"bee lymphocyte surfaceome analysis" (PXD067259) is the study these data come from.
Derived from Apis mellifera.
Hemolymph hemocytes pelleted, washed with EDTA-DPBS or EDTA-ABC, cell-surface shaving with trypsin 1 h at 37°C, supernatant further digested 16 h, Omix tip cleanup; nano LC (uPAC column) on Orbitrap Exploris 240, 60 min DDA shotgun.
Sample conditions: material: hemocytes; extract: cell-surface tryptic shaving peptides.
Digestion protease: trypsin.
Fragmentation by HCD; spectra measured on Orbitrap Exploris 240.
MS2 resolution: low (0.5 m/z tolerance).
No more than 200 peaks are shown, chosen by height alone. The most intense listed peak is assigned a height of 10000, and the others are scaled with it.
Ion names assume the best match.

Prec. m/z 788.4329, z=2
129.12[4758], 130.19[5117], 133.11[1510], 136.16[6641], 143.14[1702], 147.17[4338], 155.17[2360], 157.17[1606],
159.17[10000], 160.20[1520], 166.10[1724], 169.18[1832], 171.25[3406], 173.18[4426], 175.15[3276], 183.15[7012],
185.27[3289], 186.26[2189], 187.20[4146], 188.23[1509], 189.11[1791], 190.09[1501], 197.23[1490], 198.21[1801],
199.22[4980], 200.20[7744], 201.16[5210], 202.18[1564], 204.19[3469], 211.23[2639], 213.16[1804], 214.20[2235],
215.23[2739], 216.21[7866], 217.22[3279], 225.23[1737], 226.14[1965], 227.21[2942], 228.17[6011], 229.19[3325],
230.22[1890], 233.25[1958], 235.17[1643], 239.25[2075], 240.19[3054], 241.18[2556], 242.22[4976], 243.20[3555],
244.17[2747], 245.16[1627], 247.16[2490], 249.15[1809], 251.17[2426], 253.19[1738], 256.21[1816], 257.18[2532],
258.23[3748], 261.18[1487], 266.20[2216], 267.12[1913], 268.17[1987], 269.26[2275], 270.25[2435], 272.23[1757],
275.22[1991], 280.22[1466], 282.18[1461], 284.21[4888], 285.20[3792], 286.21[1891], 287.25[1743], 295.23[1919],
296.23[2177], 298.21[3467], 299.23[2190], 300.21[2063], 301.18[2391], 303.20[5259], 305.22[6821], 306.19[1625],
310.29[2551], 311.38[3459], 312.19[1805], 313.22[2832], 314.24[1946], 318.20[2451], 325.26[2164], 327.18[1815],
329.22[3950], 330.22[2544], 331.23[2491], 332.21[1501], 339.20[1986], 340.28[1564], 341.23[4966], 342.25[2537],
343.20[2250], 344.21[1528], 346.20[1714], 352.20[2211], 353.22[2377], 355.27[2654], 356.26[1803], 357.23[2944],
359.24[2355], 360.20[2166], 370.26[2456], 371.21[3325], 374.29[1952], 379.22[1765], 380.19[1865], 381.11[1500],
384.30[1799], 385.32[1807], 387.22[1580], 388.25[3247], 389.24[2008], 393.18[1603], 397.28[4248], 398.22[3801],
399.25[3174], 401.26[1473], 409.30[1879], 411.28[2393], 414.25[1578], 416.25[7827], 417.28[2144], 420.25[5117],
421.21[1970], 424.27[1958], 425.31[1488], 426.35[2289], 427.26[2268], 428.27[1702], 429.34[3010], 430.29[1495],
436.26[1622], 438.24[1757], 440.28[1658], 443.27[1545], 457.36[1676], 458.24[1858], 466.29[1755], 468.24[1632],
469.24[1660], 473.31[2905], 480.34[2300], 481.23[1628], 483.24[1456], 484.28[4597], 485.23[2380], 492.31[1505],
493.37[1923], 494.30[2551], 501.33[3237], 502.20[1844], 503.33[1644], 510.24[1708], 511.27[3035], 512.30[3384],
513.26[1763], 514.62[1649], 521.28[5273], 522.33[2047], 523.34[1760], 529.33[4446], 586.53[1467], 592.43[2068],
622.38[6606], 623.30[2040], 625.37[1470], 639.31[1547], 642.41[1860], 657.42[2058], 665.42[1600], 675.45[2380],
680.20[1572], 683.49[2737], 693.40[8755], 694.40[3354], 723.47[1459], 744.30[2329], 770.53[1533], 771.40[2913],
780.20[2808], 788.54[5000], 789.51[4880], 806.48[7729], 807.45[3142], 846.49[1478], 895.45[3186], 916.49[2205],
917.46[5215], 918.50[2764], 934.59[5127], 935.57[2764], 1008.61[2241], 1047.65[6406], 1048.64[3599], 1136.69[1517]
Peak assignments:
129.12,y1-H2O
147.17,y1
173.18,a2
183.15,b2-H2O
204.19,y2
284.21,b3-H2O
305.22,y3
416.25,b4
417.28,b4 isotope
420.25,y4
421.21,y4 isotope
512.30,b5-NH3
521.28,y5
522.33,y5 isotope
529.33,b5
622.38,y6
623.30,y6 isotope
625.37,b6-NH3
642.41,b6
693.40,y7
694.40,y7 isotope
770.53,b7
806.48,y8
807.45,y8 isotope
934.59,y9
935.57,y9 isotope
1047.65,y10
1048.64,y10 isotope
Suggested sequence: ISTNLLQLATTDTGK
Confidence: high
Other possibilities: nothing close
Mods: none; Formula: C67H118N18O25; Calculated mass: 1574.8516 Da; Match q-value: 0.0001; Measured neutral mass: 1574.851 Da